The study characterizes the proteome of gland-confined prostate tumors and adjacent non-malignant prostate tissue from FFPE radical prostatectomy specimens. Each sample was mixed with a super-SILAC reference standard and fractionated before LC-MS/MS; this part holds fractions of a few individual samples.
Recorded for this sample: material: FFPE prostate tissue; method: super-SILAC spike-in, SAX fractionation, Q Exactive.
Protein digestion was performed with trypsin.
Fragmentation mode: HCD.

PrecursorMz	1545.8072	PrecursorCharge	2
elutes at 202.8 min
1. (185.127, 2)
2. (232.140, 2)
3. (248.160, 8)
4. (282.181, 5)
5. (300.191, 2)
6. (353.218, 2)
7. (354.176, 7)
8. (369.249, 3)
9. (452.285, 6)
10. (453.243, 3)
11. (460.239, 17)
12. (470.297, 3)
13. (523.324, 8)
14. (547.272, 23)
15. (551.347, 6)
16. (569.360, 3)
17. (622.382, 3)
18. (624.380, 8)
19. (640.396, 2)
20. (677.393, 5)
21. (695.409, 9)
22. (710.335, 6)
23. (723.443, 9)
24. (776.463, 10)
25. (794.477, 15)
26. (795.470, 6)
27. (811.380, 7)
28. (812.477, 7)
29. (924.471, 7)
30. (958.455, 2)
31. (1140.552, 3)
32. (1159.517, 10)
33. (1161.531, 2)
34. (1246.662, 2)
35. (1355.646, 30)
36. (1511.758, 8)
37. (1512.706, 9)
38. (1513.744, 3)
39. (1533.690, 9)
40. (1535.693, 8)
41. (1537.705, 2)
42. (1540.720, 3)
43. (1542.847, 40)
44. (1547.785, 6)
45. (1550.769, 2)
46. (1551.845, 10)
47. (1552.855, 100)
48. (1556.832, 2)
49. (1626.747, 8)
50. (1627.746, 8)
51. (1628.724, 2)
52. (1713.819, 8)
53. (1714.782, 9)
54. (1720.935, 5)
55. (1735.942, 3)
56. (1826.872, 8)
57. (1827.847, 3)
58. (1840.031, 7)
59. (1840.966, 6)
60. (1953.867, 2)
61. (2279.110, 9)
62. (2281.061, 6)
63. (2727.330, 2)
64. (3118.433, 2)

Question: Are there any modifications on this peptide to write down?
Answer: Yes: deamidation on N16.

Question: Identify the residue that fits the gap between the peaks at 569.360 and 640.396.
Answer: Observed 71.036, residue mass 71.037, matched to alanine (A).

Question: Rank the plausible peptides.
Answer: VTVLGVATAPQQVLSN[+0.9840]GVPVSNFTYSPDTK (prob. 99%)

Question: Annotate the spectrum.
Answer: 1355.646 [y12] | 547.272 [y5] | 460.239 [y4] | 794.477 [b9-H2O] | 1159.517 [y10] | 723.443 [b8-H2O] | 2279.110 [y21] | 248.160 [y2] | 1627.746 [y15 iso1] | 1511.758 [y14] | 1713.819 [y16] | 1826.872 [y17] | 1626.747 [y15] | 811.380 [y7] | 812.477 [b9] | 354.176 [int. PQQ] | 551.347 [b6-H2O] | 452.285 [b5-H2O] | 710.335 [y6] | 282.181 [b3-H2O] | 1735.942 [b18] | 470.297 [b5] | 622.382 [b7-H2O] | 453.243 [int. PQQV] | 569.360 [b6] | 369.249 [int. VLGV] | 353.218 [int. GVPV] | 640.396 [b7] | 958.455 [y8] | 300.191 [b3]

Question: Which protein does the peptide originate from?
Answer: Lysosomal alpha-glucosidase (GAA, P10253), residues 904 to 933.